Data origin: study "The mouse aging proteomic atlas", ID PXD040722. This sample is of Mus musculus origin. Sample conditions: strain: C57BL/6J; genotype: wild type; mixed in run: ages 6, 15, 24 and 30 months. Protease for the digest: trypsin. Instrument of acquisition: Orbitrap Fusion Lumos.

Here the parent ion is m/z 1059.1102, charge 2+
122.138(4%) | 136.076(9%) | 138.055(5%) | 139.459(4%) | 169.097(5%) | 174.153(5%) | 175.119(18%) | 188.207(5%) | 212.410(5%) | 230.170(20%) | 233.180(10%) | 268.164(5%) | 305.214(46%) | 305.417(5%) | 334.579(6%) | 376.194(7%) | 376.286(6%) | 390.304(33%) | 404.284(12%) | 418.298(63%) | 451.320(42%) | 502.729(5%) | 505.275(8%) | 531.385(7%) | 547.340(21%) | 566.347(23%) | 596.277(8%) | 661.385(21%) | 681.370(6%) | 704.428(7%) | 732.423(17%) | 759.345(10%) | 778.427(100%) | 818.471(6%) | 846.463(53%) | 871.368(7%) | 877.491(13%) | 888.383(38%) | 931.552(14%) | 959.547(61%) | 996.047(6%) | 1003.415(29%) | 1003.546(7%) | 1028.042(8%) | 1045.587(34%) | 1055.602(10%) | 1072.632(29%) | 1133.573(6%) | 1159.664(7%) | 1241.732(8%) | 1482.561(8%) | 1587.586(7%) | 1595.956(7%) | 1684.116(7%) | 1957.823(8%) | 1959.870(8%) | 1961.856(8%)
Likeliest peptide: [TMTpro]-IENANLIPAVPDDK[TMTpro]
Match probability: 0.99
Mods: a TMTpro tag on the N-terminus and a TMTpro tag on K14
Molecular formula: C82[13C]14H159N19[15N]4O29
Monoisotopic mass: 2116.2025 Da
Matched intensity: 65%
Bond coverage: 12 of 13
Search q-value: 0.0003
From protein: Thrombospondin-1 (Thbs1, P35441)
Measured neutral mass: 2116.206 Da
Marked peaks: {"internal PA": 169.10, "internal PAV": 268.16, "cleaved tag": 305.21, "a_1": 390.30, "b_1": 418.30, "y_1": 451.32, "b_2": 547.34, "y_2": 566.35, "b_3": 661.39, "y_3": 681.37, "a_4": 704.43, "b_4": 732.42, "y_4": 778.43, "a_5": 818.47, "b_5": 846.46, "y_5": 877.49, "a_6": 931.55, "b_6": 959.55, "y_7": 1045.59, "b_7-NH3": 1055.60, "b_7": 1072.63}